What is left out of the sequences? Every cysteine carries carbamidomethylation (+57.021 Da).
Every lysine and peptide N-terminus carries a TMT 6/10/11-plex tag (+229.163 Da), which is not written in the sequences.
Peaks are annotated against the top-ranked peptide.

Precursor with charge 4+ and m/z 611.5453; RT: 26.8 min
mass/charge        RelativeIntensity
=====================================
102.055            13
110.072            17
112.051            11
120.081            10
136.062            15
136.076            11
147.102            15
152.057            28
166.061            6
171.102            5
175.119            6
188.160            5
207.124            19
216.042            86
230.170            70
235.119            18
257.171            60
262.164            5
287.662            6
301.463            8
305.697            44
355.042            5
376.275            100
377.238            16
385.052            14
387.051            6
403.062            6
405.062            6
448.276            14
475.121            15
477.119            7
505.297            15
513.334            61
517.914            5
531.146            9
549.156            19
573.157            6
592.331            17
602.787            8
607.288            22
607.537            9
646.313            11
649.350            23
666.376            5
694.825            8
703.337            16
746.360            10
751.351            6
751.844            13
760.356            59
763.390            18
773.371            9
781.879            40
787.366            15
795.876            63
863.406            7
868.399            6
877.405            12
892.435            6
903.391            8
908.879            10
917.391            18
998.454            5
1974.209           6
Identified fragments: 376.275 is y1; 216.042 is imm. Y(ph); 230.170 is tag ion; 795.876 is b13²⁺; 513.334 is y2; 257.171 is y2²⁺; 760.356 is b12²⁺; 305.697 is y3²⁺; 649.350 is b5; 607.288 is precursor-NH3⁴⁺; 207.124 is internal PH-CO; 763.390 is b6; 917.391 is b14²⁺; 235.119 is internal PH; 110.072 is imm. H; 592.331 is b4; 377.238 is b1; 703.337 is b11²⁺; 505.297 is b3; 787.366 is b13-NH3²⁺; 448.276 is b2; 751.844 is b12-NH3²⁺; 102.055 is imm. E; 646.313 is b10²⁺; 136.076 is imm. Y; 746.360 is b6-NH3; 120.081 is imm. F; 908.879 is b14-NH3²⁺; 607.537 is precursor-NH3⁴⁺ isotope; 694.825 is b11-NH3²⁺; 892.435 is b7; 751.351 is b12-H2O²⁺; 998.454 is y15²⁺; 517.914 is y10³⁺
Candidates:
* FAGSGNEENRNNAY[Phospho]PHK	confident
PTMs: phosphorylation on Y14 | Molecular formula: C96[13C]8H158N29[15N]2O35P | Theoretical neutral mass: 2442.1483 Da | Mass error: +1.5 ppm | Bonds covered: 14 of 16 | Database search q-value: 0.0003 | Species: Homo sapiens | Precursor neutral mass: 2442.152 Da

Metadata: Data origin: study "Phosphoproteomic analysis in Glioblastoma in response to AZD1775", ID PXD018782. The analysed material came from Homo sapiens. Digest: trypsin. How were the ions fragmented? By HCD.